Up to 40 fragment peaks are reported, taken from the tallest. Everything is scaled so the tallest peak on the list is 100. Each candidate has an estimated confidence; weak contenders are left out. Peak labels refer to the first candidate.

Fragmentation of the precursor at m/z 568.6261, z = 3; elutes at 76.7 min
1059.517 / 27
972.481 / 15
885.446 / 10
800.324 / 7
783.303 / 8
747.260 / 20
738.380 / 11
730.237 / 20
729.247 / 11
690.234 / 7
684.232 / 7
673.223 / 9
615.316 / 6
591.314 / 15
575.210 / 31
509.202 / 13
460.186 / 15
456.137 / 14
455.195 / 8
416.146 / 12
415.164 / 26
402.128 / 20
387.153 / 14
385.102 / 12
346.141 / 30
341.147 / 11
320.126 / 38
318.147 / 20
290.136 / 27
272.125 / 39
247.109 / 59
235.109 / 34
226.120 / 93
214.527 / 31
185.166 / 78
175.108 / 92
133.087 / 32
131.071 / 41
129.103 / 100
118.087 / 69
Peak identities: 129.103 [y1-H2O] | 185.166 [a2] | 591.314 [y5] | 615.316 [y11^2] | 738.380 [y6] | 885.446 [y7] | 972.481 [y8] | 1059.517 [y9]
First choice: IVDFGLSSFFSKDNK (prob. 0.90)
Intensity explained: 23%
Bond coverage: 6 of 14
Protein: Calcium-dependent protein kinase 1 (CDPK1, P62344)
Residues: 210-224
Taxon: Plasmodium falciparum
Measured neutral mass: 1702.856 Da
Residues the ladder does not order: I1-F4, G5-L6, S11-K15

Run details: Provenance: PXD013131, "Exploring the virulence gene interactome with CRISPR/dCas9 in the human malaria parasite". Sample organism: Plasmodium falciparum 3D7. Conditions of this sample: strain: 3D7. Peptides were generated by digestion with trypsin. The measurements used Q Exactive HF-X as the mass spectrometer and HCD for fragmentation.